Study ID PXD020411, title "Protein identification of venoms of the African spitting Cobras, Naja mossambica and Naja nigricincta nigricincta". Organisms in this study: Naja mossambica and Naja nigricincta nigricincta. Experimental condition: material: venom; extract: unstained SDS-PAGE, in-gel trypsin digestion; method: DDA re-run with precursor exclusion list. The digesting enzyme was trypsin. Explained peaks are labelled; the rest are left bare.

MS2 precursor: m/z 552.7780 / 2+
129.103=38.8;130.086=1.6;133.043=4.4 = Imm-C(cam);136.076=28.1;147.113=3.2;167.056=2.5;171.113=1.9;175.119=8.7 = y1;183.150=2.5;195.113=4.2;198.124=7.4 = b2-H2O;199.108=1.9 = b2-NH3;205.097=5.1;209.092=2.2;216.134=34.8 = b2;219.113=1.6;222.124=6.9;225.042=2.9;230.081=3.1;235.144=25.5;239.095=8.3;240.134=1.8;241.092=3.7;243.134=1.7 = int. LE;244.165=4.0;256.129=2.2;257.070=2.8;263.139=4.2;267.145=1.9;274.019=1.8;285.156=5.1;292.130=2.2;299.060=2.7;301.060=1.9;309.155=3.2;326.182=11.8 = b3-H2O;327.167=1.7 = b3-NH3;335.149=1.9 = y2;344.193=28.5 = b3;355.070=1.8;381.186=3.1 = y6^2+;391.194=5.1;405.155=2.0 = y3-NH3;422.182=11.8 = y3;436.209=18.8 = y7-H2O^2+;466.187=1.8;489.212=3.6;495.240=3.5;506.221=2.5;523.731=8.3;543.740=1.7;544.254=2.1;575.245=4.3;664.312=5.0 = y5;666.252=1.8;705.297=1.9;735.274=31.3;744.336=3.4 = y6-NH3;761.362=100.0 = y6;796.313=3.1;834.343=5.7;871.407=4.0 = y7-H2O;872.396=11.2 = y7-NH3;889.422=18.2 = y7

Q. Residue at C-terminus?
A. R, that is, arginine.

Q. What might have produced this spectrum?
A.
  SKQPLESC[Carbamidomethyl]R: 99%

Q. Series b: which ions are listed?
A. b2 and b3.

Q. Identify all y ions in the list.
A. y1, y2, y3, y5, y6 and y7.

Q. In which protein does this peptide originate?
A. Ectonucleotide pyrophosphatase/phosphodiesterase 3 (ENPP3, A0A8C6V7L7, Naja naja), residues 63 to 71.

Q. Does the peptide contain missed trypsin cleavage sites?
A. Total missed: 1 (after K2).